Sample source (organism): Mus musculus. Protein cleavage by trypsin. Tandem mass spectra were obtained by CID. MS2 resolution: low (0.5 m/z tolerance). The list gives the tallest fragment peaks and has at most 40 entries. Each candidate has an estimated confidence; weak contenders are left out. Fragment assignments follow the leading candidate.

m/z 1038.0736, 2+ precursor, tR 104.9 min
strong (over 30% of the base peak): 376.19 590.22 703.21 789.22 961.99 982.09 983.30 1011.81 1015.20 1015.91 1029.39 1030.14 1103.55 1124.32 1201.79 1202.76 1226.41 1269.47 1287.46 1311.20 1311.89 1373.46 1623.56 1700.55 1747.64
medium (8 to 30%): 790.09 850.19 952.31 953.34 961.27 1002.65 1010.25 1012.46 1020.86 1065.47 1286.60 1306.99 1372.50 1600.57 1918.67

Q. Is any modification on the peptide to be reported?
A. Yes, record a TMT 6/10/11-plex tag on the N-terminus, carbamidomethylation on C6 and a TMT 6/10/11-plex tag on K13.

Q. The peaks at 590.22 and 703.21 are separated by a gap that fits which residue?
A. The spacing of 112.99 matches leucine or isoleucine (L/I), whose residue mass is 113.08.

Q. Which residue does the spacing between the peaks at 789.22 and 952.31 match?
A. The separation is 163.09, consistent with tyrosine (Y) at residue mass 163.06.

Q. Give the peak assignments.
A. y1 (376.19), y5 (789.22), y6 (952.31), y7 (1065.47), y9 (1372.50), b3 (590.22), b4 (703.21), b5 (850.19), b6 (1010.25), b8 (1286.60), p-H2O^2+ (1029.39), y5 isotope (790.09)

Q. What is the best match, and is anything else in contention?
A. [TMT6plex]-VFNLFC[Carbamidomethyl]LYGNIEK[TMT6plex] 99%

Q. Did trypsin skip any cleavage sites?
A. None.